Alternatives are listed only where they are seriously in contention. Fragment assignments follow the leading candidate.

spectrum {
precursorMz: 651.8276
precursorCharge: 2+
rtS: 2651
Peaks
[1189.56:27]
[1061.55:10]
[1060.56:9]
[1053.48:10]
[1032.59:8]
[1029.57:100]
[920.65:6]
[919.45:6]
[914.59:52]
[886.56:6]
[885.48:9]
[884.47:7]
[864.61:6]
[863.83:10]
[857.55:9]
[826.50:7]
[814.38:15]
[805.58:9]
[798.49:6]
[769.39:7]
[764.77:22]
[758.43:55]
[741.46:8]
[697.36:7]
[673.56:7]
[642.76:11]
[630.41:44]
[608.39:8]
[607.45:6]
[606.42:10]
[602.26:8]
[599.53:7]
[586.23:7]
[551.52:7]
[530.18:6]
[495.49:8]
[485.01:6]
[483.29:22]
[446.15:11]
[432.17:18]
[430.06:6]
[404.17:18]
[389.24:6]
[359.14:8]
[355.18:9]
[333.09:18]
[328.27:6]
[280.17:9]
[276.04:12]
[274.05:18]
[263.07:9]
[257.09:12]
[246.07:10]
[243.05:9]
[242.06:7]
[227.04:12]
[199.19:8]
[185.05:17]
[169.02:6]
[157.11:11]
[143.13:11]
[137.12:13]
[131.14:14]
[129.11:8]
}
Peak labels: 185.05: y1; 355.18: y3; 483.29: y5; 630.41: y6; 758.43: y7; 857.55: y8; 914.59: y9; 1029.57: y10; 1189.56: y11; 274.05: b2; 389.24: b3; 446.15: b4; 280.17: y2-H2O; 741.46: y7-NH3; 586.23: y11-H2O++; 257.09: b2-NH3; 246.07: a2; 642.76: precursor-H2O++
Candidate sequences:
* IC(+57.02)DGVQFGAGIR(+10.01) | 99%
Elemental formula: C49[13C]6H89N13[15N]4O17S
Error: -1.5 ppm
Matched intensity: 50%
Cleavages seen: 9 of 11
Protein match: Sorting and assembly machinery component 50 homolog (SAMM50, Q9Y512)
Protein positions: 456-467
Observed mass: 1301.641 Da

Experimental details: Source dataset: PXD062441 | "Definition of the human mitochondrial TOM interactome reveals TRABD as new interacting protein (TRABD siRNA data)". Sample source (organism): Homo sapiens. The study maps the human mitochondrial TOM complex interactome and identifies TRABD as a new interactor. In this dataset, HEK293 cells were treated with TRABD siRNA or non-targeting siRNA, SILAC labelled, and lysates were mixed to measure the effect of TRABD knockdown on the cellular proteome, in four biological replicates with a label switch. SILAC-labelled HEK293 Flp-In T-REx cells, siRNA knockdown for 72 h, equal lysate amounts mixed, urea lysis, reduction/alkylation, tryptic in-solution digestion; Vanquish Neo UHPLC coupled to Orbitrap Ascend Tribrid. Conditions of this sample: strain: HEK293 Flp-In T-REx; material: whole cell lysate; medium: SILAC DMEM high glucose with 10% dialyzed FBS; time: 72 h after siRNA transfection; silac mix: TRABD siRNA versus non-targeting siRNA. The peptides come from proteins digested with trypsin. Mass spectrometer: Orbitrap Ascend. Fragmentation method: HCD. Fragments were measured at unit resolution, so match them within 0.5 m/z.